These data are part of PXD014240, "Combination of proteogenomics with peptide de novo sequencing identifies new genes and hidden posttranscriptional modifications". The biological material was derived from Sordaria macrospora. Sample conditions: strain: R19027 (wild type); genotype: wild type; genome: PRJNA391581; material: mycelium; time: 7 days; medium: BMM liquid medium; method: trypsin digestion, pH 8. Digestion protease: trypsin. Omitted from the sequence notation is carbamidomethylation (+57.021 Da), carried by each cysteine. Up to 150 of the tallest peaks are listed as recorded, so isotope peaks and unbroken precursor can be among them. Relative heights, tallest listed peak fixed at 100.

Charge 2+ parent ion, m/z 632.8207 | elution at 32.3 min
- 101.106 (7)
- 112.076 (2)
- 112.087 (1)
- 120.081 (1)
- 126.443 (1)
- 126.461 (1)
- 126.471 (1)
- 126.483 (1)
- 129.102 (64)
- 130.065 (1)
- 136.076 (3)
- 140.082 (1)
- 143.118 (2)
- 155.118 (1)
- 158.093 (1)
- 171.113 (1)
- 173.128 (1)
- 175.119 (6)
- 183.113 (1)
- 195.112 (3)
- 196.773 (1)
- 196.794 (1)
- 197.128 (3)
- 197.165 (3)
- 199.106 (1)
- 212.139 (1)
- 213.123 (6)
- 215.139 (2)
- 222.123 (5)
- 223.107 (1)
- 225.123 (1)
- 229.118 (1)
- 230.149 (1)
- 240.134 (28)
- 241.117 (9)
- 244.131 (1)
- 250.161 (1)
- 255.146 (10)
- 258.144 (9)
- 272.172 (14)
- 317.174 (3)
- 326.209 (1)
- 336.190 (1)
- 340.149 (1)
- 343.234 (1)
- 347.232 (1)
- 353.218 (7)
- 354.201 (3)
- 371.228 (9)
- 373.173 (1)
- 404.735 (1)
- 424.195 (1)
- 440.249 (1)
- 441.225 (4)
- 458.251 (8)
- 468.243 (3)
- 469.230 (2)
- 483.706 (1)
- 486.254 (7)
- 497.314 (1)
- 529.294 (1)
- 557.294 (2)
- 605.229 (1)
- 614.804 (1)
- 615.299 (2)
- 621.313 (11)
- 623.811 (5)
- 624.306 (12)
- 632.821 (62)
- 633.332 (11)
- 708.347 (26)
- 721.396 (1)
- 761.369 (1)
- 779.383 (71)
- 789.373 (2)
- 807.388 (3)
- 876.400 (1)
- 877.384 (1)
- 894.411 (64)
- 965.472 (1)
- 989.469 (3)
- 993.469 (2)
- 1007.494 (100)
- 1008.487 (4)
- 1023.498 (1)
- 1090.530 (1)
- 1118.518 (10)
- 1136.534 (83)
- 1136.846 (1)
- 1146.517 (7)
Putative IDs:
- KELDASYWPR: 0.99
Precursor mass error: +1.6 ppm; Bond coverage: 9 of 9; Measured neutral mass: 1263.627 Da
Interpreted peaks: 101.106 a1; 112.087 immonium R-NH3; 136.076 immonium Y; 158.093 y1-NH3; 175.119 y1; 229.118 LD internal; 230.149 a2; 240.134 b2-H2O; 241.117 b2-NH3; 255.146 y2-NH3; 258.144 b2; 272.172 y2; 343.234 a3; 353.218 b3-H2O; 354.201 b3-NH3; 371.228 b3; 441.225 y3-NH3; 458.251 y3; 468.243 b4-H2O; 469.230 b4-NH3; 486.254 b4; 529.294 a5; 557.294 b5; 621.313 y4; 623.811 precursor-H2O++; 624.306 precursor-NH3++; 632.821 precursor++; 708.347 y5; 761.369 y6-H2O; 779.383 y6; 789.373 b7-H2O; 807.388 b7; 876.400 y7-H2O; 877.384 y7-NH3; 894.411 y7; 965.472 a8; 993.469 b8; 1007.494 y8; 1118.518 y9-H2O; 1136.534 y9